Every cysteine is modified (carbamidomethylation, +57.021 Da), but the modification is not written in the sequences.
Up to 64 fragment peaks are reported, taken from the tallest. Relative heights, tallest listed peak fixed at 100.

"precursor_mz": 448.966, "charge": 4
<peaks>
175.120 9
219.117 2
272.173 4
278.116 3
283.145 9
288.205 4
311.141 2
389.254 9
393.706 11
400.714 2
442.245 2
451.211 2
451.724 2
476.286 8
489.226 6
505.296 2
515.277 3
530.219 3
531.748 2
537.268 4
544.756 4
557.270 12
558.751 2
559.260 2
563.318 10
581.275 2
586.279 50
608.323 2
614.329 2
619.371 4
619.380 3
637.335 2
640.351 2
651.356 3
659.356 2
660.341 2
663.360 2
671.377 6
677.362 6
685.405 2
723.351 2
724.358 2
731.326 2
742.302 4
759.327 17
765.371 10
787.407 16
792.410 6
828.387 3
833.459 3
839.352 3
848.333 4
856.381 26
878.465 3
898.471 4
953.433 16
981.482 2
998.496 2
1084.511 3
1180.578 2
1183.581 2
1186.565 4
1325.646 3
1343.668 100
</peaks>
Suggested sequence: KGHFECPPYNSSTIR
Estimated probability: 0.99
Lower-ranked matches: nothing close
Mods: only the fixed ones | Molecular formula: C78H117N23O24S | Calculated mass: 1791.8363 Da | Matched intensity: 27% | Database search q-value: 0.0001 | Protein: Lariat debranching enzyme (DBR1, Q9UK59) | Species: Homo sapiens | Order not shown by the fragments: K1-C6
Annotation:
175.120 y1
288.205 y2
389.254 y3
476.286 y4
563.318 y5
677.362 y6
759.327 b6
856.381 b7
953.433 b8
558.751 b9^2+
659.356 y6-H2O
660.341 y6-NH3
742.302 b6-NH3
839.352 b7-NH3
828.387 a7

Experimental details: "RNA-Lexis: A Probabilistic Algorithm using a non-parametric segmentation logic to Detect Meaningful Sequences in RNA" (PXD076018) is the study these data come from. In terms of species, the sample is from Homo sapiens. Digestion of the proteins employed trypsin. Measurements were performed with Orbitrap Exploris 480 as the instrument. Charge deconvolution was applied to those fragments whose charge was readable.